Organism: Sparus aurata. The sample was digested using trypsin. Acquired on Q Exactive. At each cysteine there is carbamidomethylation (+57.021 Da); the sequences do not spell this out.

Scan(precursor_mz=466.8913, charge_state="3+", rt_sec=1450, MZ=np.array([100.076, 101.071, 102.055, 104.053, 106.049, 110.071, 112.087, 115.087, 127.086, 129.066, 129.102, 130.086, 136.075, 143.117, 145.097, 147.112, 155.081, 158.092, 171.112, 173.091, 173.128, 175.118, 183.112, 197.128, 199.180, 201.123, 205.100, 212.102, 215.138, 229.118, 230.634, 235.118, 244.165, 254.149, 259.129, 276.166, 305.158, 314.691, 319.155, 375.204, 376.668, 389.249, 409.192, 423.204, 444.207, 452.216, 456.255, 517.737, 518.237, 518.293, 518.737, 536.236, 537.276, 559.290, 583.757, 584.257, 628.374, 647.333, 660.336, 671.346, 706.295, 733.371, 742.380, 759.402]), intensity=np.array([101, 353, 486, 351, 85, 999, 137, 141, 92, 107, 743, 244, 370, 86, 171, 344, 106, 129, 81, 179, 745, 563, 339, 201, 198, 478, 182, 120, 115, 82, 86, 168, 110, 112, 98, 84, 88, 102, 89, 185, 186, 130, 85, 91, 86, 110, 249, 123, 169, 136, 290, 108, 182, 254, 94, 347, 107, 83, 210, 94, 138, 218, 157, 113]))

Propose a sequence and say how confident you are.
HRDVEDEELTR
Probability: 0.99

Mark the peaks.
y(1) 175.118, y(2) 276.166, y(3) 389.249, y(4) 518.293, y(5) 647.333, b(3) 409.192, b(3)^2 205.100, b(5)^2 319.155, b(6)^2 376.668, y(1)-NH3 158.092, immonium E 102.055, immonium H 110.071, immonium R-NH3 112.087